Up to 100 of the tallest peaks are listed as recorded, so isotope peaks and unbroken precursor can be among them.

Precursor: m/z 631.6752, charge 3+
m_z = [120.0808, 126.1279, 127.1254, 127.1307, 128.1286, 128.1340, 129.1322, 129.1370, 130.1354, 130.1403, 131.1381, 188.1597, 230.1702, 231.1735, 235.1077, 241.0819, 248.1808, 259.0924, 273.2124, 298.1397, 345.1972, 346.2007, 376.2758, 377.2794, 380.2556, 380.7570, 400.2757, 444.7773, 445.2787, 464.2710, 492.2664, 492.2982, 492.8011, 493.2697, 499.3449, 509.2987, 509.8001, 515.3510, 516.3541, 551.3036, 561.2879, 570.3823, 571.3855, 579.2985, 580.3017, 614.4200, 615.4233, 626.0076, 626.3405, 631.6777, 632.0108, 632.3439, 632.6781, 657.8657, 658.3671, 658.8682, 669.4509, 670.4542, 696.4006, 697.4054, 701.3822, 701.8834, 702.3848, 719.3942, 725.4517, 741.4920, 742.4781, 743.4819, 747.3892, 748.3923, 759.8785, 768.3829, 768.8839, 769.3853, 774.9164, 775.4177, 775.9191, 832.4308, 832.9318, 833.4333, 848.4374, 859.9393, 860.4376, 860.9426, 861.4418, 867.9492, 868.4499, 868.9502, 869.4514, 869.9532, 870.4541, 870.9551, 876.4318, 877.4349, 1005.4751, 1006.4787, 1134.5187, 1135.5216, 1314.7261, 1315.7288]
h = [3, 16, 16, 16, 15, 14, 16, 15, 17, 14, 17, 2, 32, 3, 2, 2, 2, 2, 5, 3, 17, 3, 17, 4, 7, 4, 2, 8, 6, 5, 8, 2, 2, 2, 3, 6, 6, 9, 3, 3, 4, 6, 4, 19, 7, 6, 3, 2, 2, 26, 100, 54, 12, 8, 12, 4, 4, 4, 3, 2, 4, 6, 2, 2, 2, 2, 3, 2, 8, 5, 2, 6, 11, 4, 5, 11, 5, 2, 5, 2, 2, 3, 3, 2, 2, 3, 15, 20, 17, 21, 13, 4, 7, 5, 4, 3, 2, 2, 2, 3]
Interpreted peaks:
120.0808,imm(F)
126.1279,reporter ion
127.1254,reporter ion
127.1307,reporter ion
128.1286,reporter ion
128.1340,reporter ion
129.1322,reporter ion
129.1370,reporter ion
130.1354,reporter ion
130.1403,reporter ion
131.1381,reporter ion
230.1702,tag ion
231.1735,tag ion isotope
235.1077,int(FS)
241.0819,int(EE-18)
259.0924,int(EE)
298.1397,int(PAE)
345.1972,b1
346.2007,b1 isotope
376.2758,y1
377.2794,y1 isotope
380.2556,y4^2+
380.7570,y4^2+ isotope
444.7773,y5^2+
445.2787,y5^2+ isotope
464.2710,a2
492.2664,b2
493.2697,b2 isotope
509.2987,y6^2+
509.8001,y6^2+ isotope
515.3510,y2-17
516.3541,y2-17 isotope
551.3036,a3
561.2879,b3-18
579.2985,b3
580.3017,b3 isotope
614.4200,y3-17
615.4233,y3-17 isotope
626.0076,prec-17^3+
626.3405,prec-17^3+ isotope
631.6777,prec^3+
657.8657,y9^2+
658.3671,y9^2+ isotope
658.8682,y9^2+ 2nd isotope
701.3822,y10^2+
701.8834,y10^2+ isotope
702.3848,y10^2+ 2nd isotope
719.3942,a5
741.4920,y4-18
742.4781,y4-17
743.4819,y4-17 isotope
747.3892,b5
748.3923,b5 isotope
774.9164,y11^2+
848.4374,a6
876.4318,b6
877.4349,b6 isotope
1005.4751,b7
1006.4787,b7 isotope
1134.5187,b8
1135.5216,b8 isotope
1314.7261,y9
1315.7288,y9 isotope
Top hit: (tmt)-DFSPAEEEQVRK(tmt)
Certainty: 99%
Could also be: none close
Modifications: a TMT 6/10/11-plex tag on the N-terminus and a TMT 6/10/11-plex tag on K12
Formula: C77[13C]8H135N19[15N]2O27
Monoisotopic mass: 1892.0045 Da
Error: -0.4 ppm
Share of listed intensity explained: 57%
Cleavages seen: 8 of 11
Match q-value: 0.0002
Organism: Drosophila melanogaster
Measured neutral mass: 1892.004 Da
Order not fixed by the main ion series: P4-A5, Q9-R11

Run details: Sample: Drosophila melanogaster. The sample: run type: fraction series; strain: w1118; material: thorax (skeletal muscle), male; mixed conditions: age 1 week and 8 weeks; fraction: 2. Digestion protease: trypsin. Mass spectrometer: Orbitrap Fusion. Fragmentation method: HCD.